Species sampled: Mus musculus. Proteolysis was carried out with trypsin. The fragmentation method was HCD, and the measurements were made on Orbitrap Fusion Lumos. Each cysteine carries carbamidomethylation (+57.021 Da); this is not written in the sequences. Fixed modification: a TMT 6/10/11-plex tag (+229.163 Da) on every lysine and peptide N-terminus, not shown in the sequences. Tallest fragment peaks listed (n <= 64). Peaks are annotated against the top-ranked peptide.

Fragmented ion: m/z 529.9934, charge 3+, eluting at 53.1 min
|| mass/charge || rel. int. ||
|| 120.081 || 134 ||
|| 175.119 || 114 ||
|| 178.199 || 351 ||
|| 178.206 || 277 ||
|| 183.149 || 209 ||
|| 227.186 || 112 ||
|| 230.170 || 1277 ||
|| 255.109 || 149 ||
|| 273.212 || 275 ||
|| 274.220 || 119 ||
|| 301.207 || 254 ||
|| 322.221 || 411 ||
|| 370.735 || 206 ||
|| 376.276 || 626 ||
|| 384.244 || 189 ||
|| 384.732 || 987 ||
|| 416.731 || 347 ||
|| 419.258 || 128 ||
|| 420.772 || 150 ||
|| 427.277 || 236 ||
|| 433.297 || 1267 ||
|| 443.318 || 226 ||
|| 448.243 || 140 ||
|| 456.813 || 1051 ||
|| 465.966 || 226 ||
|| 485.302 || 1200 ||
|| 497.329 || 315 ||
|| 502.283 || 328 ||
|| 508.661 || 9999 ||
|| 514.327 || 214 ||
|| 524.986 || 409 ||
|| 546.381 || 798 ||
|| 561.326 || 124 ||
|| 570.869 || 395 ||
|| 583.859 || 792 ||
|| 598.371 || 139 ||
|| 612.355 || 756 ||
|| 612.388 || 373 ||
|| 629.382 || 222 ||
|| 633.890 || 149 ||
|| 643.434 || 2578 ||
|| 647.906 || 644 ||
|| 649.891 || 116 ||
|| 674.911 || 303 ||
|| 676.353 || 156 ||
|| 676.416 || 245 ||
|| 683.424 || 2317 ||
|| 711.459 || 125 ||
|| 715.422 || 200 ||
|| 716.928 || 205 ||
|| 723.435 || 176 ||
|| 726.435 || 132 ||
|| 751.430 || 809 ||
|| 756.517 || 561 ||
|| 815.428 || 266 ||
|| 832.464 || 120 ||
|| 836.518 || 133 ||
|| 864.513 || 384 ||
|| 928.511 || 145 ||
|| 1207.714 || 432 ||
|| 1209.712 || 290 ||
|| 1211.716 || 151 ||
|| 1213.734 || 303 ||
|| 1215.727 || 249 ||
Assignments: 230.170 intact tag, 273.212 a1, 301.207 b1, 322.221 y4^2, 376.276 y1, 384.244 b2-CH4SO, 416.731 b5^2, 433.297 y2, 448.243 b2, 456.813 y6^2, 497.329 b3-CH4SO, 508.661 precursor-CH4SO^3, 514.327 y7^2, 546.381 y3, 561.326 b3, 570.869 y8^2, 612.355 b4-CH4SO, 643.434 y4, 676.353 b4, 756.517 y5, 815.428 b5-NH3, 928.511 b6-NH3
Best candidate: AM[Oxidation]LDRIPLGK, 0.99
Mods: oxidation on M2 | Calculated monoisotopic mass: 1586.9584 Da | Precursor mass error: -0.0 ppm | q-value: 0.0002 | Protein's organism: Mus musculus | Measured neutral mass: 1586.958 Da | Order not fixed by the main ion series: none